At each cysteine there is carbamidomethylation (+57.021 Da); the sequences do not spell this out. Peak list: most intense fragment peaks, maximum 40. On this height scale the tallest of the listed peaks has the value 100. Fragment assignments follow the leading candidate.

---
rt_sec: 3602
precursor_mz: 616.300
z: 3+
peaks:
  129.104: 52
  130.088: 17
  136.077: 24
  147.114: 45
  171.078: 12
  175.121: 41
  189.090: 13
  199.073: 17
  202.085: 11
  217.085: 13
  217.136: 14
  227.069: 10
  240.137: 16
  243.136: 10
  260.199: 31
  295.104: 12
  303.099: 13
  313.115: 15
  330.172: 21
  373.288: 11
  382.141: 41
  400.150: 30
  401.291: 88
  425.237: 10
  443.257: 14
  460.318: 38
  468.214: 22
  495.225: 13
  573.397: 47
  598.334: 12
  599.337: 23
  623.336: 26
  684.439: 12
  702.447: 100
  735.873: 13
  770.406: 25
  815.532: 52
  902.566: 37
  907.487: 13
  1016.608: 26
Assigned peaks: {"175.12": "y1", "623.34": "y5", "770.41": "y6", "240.14": "b2-H2O", "136.08": "imm Y"}
Candidate: EKEYFDQHFGPFFR
How sure: tentative, 60%
Neutral mass: 1845.878 Da

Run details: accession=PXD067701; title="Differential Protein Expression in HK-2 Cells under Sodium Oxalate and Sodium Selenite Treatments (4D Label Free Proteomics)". The sample material stems from Homo sapiens. Sample conditions: strain: HK-2; material: cells. The peptides come from proteins digested with trypsin. MS instrument: Q Exactive | fragmentation: HCD.